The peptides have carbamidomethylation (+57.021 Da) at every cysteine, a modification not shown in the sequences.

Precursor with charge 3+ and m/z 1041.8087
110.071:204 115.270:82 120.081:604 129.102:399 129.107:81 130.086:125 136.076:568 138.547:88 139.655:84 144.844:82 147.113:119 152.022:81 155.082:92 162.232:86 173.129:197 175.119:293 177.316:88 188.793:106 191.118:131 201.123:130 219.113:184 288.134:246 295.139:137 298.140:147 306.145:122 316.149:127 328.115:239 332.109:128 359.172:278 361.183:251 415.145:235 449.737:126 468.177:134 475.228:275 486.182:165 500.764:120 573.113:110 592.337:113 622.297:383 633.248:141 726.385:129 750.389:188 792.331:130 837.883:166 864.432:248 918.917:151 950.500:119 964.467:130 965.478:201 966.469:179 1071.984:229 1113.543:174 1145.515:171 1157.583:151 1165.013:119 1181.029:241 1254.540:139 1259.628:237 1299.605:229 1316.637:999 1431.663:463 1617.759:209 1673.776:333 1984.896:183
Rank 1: LSDETAFAFSAFYGGQN(deam)GFFTNKFNGER (98%)
Mods: deamidation on N17
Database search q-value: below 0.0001
Order taken from the database: L1-S2, E4-F12, G14-Q16, G18-F20, G26-E27
Fragment matches: 175.12: y1; 361.18: y3; 475.23: y4; 622.30: y5; 750.39: y6; 864.43: y7; 965.48: y8; 1316.64: y11; 1431.66: y12; 1673.78: y15; 918.92: y16(2+); 201.12: b2; 316.15: b3; 1299.61: y11-17; 298.14: b3-18; 173.13: a2; 191.12: int(AF-28); 219.11: int(AF); 288.13: int(AFS-18); 306.15: int(AFS); 332.11: int(SDE); 120.08: Imm-F; 136.08: Imm-Y

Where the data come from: Taxon: Prevotella intermedia ATCC 25611 = DSM 20706. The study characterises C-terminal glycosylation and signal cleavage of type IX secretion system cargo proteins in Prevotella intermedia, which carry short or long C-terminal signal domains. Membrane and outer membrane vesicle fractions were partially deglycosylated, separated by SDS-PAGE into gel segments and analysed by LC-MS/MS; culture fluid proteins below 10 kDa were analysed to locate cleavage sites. The sample: strain: ATCC 25611; medium: brain-heart infusion and tryptic soy broth with hemin, vitamin K and cysteine; time: 24 h growth. Digestion was done with trypsin. Note that the instrument was Orbitrap Fusion Lumos.